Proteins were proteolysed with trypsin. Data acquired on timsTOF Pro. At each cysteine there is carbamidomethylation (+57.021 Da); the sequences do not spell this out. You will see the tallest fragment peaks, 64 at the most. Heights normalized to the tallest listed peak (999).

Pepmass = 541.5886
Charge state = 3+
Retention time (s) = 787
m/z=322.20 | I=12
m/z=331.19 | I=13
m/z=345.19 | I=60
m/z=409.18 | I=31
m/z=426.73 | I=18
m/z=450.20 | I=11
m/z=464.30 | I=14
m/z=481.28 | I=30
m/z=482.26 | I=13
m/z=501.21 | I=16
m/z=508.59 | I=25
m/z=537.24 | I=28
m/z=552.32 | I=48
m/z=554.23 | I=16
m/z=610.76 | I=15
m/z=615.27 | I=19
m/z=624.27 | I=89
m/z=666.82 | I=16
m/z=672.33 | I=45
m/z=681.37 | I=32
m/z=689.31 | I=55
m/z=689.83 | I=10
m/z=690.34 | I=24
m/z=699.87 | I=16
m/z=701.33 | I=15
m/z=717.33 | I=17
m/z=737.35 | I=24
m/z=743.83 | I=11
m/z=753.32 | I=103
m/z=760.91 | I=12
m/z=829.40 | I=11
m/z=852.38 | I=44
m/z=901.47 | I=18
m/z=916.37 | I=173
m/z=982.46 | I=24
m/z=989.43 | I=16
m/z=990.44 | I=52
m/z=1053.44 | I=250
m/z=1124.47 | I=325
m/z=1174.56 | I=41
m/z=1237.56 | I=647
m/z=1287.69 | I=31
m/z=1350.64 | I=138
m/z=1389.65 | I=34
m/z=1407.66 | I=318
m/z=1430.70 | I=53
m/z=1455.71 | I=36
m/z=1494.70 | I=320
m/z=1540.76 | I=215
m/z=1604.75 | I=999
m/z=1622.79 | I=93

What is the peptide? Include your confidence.
QSGLLAHYESQM[+15.9949]DK
Reliability: 99%

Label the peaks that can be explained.
409.18 y3; 537.24 y4; 624.27 y5; 753.32 y6; 916.37 y7; 1053.44 y8; 1124.47 y9; 1237.56 y10; 1350.64 y11; 1407.66 y12; 1494.70 y13; 689.31 y6-CH4SO; 852.38 y7-CH4SO; 989.43 y8-CH4SO; 554.23 y9-NH3++; 610.76 y10-NH3++; 666.82 y11-H2O++; 1389.65 y12-H2O; 1430.70 y13-CH4SO; 481.28 b5-H2O; 482.26 b5-NH3; 552.32 b6-H2O; 345.19 b7-H2O++; 426.73 b8-H2O++; 982.46 b9-NH3; 501.21 int. AHYE

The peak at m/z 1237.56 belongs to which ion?
The signal at m/z 1237.56 is annotated y10: the last 10 residues (LAHYESQMDK), charge 1+.

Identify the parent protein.
Acyl-coenzyme A dehydrogenase (L917_18051, W2KAS3), residues 533 to 546; the same sequence is also encoded elsewhere (other genes: 5).

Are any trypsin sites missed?
Zero missed sites.

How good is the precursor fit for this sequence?
The m/z calculates to 541.5875, so the error is +2.1 ppm.